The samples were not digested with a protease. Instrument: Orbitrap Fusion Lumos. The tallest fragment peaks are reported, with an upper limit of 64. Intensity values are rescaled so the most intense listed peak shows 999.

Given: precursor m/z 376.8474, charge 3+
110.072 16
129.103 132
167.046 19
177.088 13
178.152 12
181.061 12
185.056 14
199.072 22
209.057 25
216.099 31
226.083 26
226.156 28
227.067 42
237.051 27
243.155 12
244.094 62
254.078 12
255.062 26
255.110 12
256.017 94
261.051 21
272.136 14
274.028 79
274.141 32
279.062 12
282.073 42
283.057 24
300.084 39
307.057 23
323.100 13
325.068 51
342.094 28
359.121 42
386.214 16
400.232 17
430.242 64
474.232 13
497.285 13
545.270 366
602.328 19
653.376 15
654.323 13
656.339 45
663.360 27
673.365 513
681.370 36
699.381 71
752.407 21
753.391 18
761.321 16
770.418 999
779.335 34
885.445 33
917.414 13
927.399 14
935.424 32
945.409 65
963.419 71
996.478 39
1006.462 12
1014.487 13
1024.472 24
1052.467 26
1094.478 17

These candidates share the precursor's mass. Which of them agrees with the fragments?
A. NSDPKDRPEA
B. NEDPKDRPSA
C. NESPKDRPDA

B, peptide NEDPKDRPSA.

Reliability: secure
Fragment assignments: y2 at 177.088, a2 at 216.099, b2-H2O at 226.083, int PK at 226.156, b2-NH3 at 227.067, b2 at 244.094, int DR at 272.136, y3 at 274.141, b3-NH3 at 342.094, b3 at 359.121, int KDR at 400.232, y4 at 430.242, int PKDR at 497.285, y5 at 545.270, y6-NH3 at 656.339, y6 at 673.365, int PKDRPS at 681.370, y7-H2O at 752.407, y7-NH3 at 753.391, y7 at 770.418, y8 at 885.445, b8-NH3 at 935.424, y9-H2O at 996.478, y9 at 1014.487